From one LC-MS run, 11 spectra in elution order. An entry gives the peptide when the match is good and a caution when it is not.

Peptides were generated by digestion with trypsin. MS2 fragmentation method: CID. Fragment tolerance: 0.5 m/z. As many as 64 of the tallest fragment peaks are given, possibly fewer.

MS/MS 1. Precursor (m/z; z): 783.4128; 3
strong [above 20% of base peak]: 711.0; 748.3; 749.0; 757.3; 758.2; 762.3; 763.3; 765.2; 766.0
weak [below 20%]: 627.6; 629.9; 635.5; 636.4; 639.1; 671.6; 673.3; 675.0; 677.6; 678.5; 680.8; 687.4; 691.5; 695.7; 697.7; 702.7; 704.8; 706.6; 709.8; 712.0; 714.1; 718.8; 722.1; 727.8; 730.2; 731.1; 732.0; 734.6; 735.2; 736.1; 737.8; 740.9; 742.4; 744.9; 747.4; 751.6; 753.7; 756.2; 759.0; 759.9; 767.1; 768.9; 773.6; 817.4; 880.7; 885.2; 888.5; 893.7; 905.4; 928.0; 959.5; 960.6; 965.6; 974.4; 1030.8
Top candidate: no reliable match

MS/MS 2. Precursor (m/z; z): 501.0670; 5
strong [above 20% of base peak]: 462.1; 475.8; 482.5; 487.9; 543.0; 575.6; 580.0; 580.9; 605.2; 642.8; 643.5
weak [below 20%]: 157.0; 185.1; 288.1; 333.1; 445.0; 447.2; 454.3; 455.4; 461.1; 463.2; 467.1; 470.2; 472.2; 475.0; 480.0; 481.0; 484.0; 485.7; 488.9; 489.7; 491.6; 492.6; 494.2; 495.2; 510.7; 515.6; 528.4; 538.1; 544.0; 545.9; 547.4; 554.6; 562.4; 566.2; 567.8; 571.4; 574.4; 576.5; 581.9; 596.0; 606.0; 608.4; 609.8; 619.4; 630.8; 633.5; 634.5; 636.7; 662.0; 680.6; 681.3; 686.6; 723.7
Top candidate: AIEEQHAALLRHWEQLLEASR selected as M+1
How sure: 0.98
Other candidates: none found
Fragment assignments: 642.8 = b16³⁺, 475.8 = y11³⁺, 575.6 = y5, 462.1 = y4, 482.5 = b9²⁺, 605.2 = b15³⁺, 463.2 = y4 M+1, 576.5 = y5 M+1, 680.6 = b17³⁺, 333.1 = y3, 185.1 = b2

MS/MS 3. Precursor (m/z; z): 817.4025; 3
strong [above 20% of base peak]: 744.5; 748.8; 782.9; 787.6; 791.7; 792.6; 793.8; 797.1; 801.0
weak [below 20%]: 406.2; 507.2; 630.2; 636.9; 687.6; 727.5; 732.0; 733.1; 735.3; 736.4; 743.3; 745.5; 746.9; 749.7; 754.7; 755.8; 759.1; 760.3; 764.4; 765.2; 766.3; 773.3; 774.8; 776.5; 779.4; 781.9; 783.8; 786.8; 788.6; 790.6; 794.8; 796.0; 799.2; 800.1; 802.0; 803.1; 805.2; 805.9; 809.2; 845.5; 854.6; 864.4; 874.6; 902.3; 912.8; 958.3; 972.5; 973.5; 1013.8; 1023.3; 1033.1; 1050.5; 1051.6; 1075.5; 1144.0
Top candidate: [Carbamidomethyl]-LLC[Carbamidomethyl]SVIGGTDQAQWEDITGTTK
How sure: 0.35
Other candidates: none found
Fragment assignments: 797.1 = y14²⁺, 793.8 = b14²⁺, 743.3 = b6, 636.9 = b12²⁺, 972.5 = b17²⁺, 864.4 = y8, 735.3 = y7, 1050.5 = y9, 507.2 = y5, 854.6 = y16²⁺, 630.2 = b5, 746.9 = y13²⁺, 406.2 = y4, 736.4 = y7 M+1

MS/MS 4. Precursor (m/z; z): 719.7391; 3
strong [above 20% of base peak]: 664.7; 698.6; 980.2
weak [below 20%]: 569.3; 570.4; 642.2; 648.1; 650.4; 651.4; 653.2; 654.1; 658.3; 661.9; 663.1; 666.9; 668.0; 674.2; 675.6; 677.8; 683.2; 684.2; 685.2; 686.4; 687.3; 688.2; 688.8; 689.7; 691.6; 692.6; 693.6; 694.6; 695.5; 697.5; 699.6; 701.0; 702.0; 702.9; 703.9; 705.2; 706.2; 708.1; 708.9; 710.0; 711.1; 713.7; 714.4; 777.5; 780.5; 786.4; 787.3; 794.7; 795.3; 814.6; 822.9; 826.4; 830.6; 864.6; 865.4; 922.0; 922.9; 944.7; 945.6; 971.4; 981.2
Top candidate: [Carbamidomethyl]-QESLLSRFEALKEPLAIR
How sure: 0.30
Other candidates: none found
Fragment assignments: 698.6 = y6, 699.6 = y6 M+1, 569.3 = y5

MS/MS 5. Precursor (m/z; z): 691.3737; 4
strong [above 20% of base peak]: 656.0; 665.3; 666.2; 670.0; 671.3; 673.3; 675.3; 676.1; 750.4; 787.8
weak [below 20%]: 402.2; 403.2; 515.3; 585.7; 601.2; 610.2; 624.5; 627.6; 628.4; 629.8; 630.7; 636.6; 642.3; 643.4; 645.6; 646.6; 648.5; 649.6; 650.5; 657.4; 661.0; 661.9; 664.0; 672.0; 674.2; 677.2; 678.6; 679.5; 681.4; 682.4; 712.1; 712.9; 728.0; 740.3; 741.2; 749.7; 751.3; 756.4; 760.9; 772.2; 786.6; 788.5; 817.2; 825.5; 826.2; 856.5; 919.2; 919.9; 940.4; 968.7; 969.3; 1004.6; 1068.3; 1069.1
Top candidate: not identified

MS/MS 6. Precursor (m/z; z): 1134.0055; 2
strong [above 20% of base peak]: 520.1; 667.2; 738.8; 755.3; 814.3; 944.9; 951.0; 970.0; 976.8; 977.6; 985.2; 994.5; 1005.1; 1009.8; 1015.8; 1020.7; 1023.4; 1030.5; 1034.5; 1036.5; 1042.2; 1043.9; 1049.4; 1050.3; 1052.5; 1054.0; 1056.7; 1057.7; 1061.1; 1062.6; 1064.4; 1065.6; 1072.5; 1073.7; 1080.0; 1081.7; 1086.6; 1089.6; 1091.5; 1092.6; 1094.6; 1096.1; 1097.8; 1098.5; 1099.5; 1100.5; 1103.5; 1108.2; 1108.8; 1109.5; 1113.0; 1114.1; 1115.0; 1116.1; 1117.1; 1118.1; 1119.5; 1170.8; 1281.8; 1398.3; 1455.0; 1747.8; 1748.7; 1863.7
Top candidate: [Carbamidomethyl]-ISFDPQDTFESEFYLDEK
How sure: 0.40
Other candidates: none found
Fragment assignments: 1049.4 = y17²⁺, 1748.7 = y14 M+1, 1747.8 = y14, 520.1 = b4, 667.2 = y5, 1030.5 = y8, 814.3 = y6

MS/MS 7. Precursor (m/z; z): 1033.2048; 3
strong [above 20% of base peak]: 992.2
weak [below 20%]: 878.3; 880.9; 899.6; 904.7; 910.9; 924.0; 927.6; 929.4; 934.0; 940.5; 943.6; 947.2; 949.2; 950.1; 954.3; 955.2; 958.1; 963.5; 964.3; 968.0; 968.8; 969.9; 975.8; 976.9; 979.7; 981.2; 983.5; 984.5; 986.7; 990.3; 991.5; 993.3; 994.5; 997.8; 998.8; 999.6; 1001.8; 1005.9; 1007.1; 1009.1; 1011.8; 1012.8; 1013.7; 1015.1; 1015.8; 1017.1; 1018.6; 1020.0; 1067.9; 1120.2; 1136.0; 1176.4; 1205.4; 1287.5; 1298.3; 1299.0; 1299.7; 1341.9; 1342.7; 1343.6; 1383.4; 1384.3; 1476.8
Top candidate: no confident match

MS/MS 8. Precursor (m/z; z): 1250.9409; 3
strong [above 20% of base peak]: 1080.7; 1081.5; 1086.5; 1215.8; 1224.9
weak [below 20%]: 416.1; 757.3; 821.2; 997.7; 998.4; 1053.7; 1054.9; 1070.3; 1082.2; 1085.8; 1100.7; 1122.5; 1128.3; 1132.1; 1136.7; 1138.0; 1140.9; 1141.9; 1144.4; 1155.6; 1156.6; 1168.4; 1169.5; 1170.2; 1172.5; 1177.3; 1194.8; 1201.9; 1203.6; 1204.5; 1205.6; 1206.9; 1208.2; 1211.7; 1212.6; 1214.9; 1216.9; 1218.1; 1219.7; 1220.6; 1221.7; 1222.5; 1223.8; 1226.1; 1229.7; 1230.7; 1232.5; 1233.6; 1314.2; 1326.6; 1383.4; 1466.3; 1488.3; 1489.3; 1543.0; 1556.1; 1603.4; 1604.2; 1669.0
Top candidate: GGSPEEAFPVQLDLTTNPQGDTLDVSFLYLEPGDK selected as M+1
How sure: 0.80
Other candidates: none found
Fragment assignments: 1081.5 = y9, 1488.3 = y27²⁺, 1168.4 = y10, 997.7 = y18²⁺, 1155.6 = y21²⁺, 1212.6 = b12, 1603.4 = b30²⁺, 757.3 = b8-H2O, 416.1 = y4

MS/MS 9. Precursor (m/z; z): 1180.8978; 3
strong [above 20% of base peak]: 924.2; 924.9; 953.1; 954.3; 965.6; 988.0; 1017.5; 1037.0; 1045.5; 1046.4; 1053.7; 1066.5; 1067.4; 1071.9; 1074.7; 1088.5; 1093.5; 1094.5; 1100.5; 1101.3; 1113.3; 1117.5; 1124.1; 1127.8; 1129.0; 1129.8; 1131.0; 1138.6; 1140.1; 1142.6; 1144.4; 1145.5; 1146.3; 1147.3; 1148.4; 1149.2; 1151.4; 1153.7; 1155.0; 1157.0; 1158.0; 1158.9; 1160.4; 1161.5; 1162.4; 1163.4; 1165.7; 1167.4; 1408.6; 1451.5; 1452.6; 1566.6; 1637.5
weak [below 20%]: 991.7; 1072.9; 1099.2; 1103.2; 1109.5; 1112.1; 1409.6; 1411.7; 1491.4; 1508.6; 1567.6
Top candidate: SGAIDTQQHEEVIVEGPLADPGDLEADIESFMK
How sure: 0.85
Other candidates: none found
Fragment assignments: 953.1 = y18²⁺, 1451.5 = y13, 1094.5 = b21²⁺, 1017.5 = y19²⁺, 988.0 = b19²⁺, 1067.4 = b10 or y20²⁺, 1452.6 = y13 M+1, 1408.6 = b13, 1566.6 = y14, 1045.5 = b20²⁺, 924.9 = y17²⁺, 1567.6 = y14 M+1, 1409.6 = b13 M+1, 1109.5 = y30³⁺

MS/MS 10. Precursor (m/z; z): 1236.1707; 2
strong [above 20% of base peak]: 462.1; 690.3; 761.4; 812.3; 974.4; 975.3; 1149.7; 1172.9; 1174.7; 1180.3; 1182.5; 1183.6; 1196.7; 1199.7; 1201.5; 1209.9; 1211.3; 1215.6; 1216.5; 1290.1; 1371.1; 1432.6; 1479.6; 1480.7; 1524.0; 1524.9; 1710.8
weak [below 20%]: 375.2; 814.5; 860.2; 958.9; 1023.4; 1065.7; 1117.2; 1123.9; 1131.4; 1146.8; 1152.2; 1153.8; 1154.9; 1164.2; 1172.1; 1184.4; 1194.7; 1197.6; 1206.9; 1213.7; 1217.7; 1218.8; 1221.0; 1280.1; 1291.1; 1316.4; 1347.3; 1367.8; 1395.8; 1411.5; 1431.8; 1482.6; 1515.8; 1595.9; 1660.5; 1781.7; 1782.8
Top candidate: [Carbamidomethyl]-IISLSQLLQEDSLNVADLSSLR
How sure: 0.40
Other candidates: none found
Fragment assignments: 974.4 = y9, 812.3 = b7, 1174.7 = y11, 1479.6 = b13-H2O, 1182.5 = b10, 690.3 = y6, 975.3 = y9 M+1, 761.4 = y7, 1710.8 = b15, 462.1 = y4, 1782.8 = b16 M+1, 860.2 = y8, 375.2 = y3, 1781.7 = b16

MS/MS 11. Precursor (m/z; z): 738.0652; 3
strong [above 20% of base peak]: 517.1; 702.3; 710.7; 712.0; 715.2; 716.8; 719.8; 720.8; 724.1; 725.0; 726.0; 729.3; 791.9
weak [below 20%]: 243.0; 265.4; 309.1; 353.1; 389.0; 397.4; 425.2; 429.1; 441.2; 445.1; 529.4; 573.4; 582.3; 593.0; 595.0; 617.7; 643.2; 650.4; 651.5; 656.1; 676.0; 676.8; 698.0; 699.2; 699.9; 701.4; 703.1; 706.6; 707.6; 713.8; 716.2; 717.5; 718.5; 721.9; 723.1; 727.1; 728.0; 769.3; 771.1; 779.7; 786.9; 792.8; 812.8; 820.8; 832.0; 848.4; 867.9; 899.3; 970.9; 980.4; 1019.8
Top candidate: [Carbamidomethyl]-NTTPDELLSAVLTAVLQDVR
How sure: 0.35
Other candidates: none found
Fragment assignments: 791.9 = b15²⁺, 715.2 = b6, 517.1 = y4, 729.3 = y6, 848.4 = b16²⁺, 716.2 = b6 M+1, 1019.8 = b19²⁺, 593.0 = y11²⁺, 389.0 = y3